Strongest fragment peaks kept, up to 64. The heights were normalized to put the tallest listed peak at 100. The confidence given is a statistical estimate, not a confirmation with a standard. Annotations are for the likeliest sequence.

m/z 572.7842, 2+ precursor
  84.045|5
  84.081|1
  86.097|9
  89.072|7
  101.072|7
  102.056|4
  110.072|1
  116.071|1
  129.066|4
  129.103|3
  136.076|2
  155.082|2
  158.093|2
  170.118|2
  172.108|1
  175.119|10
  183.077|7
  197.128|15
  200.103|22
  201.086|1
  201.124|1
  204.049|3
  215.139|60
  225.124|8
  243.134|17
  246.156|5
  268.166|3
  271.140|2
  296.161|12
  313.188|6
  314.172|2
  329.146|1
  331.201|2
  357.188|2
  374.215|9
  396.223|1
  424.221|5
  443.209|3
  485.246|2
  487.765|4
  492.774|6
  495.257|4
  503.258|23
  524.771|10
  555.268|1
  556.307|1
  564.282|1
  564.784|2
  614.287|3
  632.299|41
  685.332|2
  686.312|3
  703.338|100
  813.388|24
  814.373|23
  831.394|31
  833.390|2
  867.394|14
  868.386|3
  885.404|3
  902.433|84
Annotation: 175.119 (y(1)), 246.156 (y(2)), 374.215 (y(3)), 503.258 (y(4)), 632.299 (y(5)), 703.338 (y(6)), 831.394 (y(7)), 902.433 (y(8)), 243.134 (b(2)), 314.172 (b(3)), 158.093 (y(1)-NH3), 357.188 (y(3)-NH3), 485.246 (y(4)-H2O), 614.287 (y(5)-H2O), 685.332 (y(6)-H2O), 686.312 (y(6)-NH3), 813.388 (y(7)-H2O), 814.373 (y(7)-NH3), 885.404 (y(8)-NH3), 443.209 (y(8)-NH3++), 225.124 (b(2)-H2O), 296.161 (b(3)-H2O), 424.221 (b(4)-H2O), 495.257 (b(5)-H2O), 102.056 (a(1)), 215.139 (a(2)), 172.108 (AQ-CO internal), 183.077 (AE-H2O internal), 200.103 (AQ internal), 201.086 (AE internal), 271.140 (AQA internal), 313.188 (IAQ internal), 329.146 (QAE internal), 84.045 (imm(E-H2O)), 86.097 (imm(L/I)), 101.072 (imm(Q))
Proposed sequence: EIAQAEEQAR, near certain
Mods: none; Formula: C46H77N15O19; Calculated mass: 1143.5520 Da; Error: +1.6 ppm; Matched intensity: 86%; Bond coverage: 8 of 9; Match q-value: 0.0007; Order taken from the database: E1-I2

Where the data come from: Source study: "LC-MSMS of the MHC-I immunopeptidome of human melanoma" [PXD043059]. Organism(s): Homo sapiens. The peptides were analyzed without enzymatic digestion. Spectra from orbitrap.